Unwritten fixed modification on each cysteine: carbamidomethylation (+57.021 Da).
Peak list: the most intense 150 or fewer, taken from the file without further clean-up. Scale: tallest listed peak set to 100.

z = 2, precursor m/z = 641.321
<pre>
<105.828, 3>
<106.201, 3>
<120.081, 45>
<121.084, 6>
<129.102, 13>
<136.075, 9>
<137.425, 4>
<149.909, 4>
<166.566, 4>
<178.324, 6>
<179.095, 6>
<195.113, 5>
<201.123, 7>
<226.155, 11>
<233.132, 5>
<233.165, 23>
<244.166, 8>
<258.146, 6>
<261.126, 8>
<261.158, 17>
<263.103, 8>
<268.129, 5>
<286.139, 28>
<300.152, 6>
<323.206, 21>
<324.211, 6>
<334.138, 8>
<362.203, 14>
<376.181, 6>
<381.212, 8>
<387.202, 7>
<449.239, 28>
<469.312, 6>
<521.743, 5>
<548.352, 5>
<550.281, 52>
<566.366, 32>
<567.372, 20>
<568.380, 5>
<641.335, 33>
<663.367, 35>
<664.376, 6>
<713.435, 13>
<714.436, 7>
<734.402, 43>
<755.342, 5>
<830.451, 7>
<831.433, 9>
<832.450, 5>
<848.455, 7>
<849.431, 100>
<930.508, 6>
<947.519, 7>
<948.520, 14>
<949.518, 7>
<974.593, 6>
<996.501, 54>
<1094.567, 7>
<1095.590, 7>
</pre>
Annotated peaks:
y2 +NK 261.16
y3 +T 362.20
y4 +S 449.24
y5 +T 550.28
y6 +I 663.37
y7 +A 734.40
y8 +D 849.43
y9 +F 996.50
b3 +GDL 286.14
y1-18 129.10
b3-18 268.13
a3 258.15
int. FD 263.10
int. FDA 334.14
F immonium 120.08
F immonium M+1 121.08
Candidate sequences: {"GDLFDAITSTNK": "99%"}
Elemental formula: C55H88N14O21; Calculated mass: 1280.6248 Da; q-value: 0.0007; Species: Homo sapiens; Cleavage: one end was not made by the enzyme

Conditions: In terms of species, the sample is from Homo sapiens. Sample conditions: strain: HEK293T; material: cell lysate immunoprecipitate; genotype: Flag-DCLK1 overexpression; extract: co-immunoprecipitation. Protease for the digest: trypsin. For these measurements the instrument was Q Exactive Plus and fragmentation was done by HCD.